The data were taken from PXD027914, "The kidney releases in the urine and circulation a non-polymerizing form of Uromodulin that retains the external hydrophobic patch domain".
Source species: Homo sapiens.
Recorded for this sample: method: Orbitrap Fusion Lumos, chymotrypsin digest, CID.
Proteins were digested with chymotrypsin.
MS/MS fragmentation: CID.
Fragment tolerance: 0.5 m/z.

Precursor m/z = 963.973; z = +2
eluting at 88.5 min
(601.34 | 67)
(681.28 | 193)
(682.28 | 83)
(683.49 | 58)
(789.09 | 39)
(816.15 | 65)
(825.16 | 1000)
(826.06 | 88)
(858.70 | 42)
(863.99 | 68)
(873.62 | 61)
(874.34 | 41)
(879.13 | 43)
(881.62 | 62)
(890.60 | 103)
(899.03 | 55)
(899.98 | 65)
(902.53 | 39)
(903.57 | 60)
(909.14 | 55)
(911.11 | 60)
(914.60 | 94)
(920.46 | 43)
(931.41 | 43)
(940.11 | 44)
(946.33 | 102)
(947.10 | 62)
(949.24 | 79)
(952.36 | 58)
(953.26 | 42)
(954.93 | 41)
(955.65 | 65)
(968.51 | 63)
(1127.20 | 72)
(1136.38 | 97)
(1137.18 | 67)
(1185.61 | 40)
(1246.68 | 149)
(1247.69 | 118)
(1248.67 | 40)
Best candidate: YRDMDVVSGRSVPADIF (good)
Modifications: none
Calculated mass: 1925.9305 Da
Cleavages seen: 2 of 16
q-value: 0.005
Source protein: Fibulin-5 (FBLN5, Q9UBX5)
Residues: 350-366
Precursor neutral mass: 1925.931 Da
Fragment assignments: {"y(12)": 1246.68, "b(5)": 681.28, "b(15)²⁺": 825.16, "b(5)+i": 682.28, "y(12)+i": 1247.69}